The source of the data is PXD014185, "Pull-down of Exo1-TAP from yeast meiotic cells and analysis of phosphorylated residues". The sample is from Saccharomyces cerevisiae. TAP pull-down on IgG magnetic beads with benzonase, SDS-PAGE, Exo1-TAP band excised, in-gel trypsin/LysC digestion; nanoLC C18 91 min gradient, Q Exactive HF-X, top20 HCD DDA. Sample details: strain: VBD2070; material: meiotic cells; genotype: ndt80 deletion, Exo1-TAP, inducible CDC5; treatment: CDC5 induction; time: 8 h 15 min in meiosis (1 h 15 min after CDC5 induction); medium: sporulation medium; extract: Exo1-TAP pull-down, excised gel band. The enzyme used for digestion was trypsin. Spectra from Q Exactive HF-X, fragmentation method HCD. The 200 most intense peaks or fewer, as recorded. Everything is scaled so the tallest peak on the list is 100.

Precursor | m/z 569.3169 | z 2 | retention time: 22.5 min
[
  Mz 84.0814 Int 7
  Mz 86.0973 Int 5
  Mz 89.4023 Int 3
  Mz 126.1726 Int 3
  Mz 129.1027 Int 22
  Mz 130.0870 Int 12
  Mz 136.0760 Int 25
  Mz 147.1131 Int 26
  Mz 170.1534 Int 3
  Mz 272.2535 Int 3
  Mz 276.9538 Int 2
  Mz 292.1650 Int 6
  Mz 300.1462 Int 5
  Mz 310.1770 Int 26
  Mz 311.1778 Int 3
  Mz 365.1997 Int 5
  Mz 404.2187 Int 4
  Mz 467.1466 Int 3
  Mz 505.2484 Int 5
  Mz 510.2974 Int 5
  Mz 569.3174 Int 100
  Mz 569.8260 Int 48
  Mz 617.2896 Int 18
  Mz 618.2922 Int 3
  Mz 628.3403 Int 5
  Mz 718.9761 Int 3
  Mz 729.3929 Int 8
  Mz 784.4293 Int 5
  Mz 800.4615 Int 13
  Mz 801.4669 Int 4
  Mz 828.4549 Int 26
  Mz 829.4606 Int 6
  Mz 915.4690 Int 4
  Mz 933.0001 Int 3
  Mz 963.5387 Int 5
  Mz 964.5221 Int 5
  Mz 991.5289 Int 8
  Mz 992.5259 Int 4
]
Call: IRTQETVYK
Assignment confidence: very likely, 95%
PTMs: none | Chemical formula: C50H84N14O16 | Explained intensity: 72% | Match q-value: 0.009 | Protein: MutS protein homolog 5 (MSH5, Q12175) | Protein positions: 686-694 | Measured neutral mass: 1136.619 Da | Order not fixed by the main ion series: I1-E5
Peak labels:
147.1131,y_1+
310.1770,y_2+
510.2974,y_4+
628.3403,b_5+
729.3929,b_6+
365.1997,b_6++
828.4549,b_7+
991.5289,b_8+
129.1027,y_1-H2O+
130.0870,y_1-NH3+
292.1650,y_2-H2O+
800.4615,a_7+
569.3174,p++
84.0814,immonium K-NH3
86.0973,immonium L/I
136.0760,immonium Y
311.1778,y_2+ isotope
801.4669,a_7+ isotope
829.4606,b_7+ isotope
992.5259,b_8+ isotope